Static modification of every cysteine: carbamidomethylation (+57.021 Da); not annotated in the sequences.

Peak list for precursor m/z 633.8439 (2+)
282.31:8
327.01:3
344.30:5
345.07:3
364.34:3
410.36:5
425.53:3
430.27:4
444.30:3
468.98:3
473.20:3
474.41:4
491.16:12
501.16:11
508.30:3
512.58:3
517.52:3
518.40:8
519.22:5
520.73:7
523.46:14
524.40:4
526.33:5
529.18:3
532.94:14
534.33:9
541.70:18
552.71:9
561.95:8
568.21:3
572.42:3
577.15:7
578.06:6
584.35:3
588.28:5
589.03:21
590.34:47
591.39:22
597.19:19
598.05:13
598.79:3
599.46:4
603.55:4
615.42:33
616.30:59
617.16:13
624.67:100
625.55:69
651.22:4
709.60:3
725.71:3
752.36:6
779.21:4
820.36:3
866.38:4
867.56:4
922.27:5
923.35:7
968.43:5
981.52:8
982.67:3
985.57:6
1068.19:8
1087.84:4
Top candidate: LATDNTQLQTR[+6.0201]
Confidence in the match: 99%
Other possibilities: none close
Mass error: +4.8 ppm; Bonds covered: 8 of 10; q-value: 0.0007; Residues whose order the peaks leave open: L1-A2, T10-R11
Assignments: 282.31 y2, 410.36 y3, 523.46 y4, 752.36 y6, 866.38 y7, 981.52 y8, 491.16 y8++, 541.70 y9++, 616.30 b6, 985.57 b9, 532.94 y9-H2O++, 599.46 b6-NH3, 968.43 b9-NH3, 624.67 parent-H2O++, 524.40 y4 isotope, 617.16 b6 isotope, 982.67 y8 isotope

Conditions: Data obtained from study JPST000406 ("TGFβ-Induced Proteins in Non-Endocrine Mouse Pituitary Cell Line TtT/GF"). The sample material stems from Mus musculus. Sample details: strain: TtT/GF; material: cultured cells; silac mix: vehicle (light) and SB431542 TGFβ receptor I inhibitor (heavy); fraction: fraction 6. Proteins were digested with trypsin. Instrument | LTQ Orbitrap. Expect fragment mass errors of up to 0.5 m/z.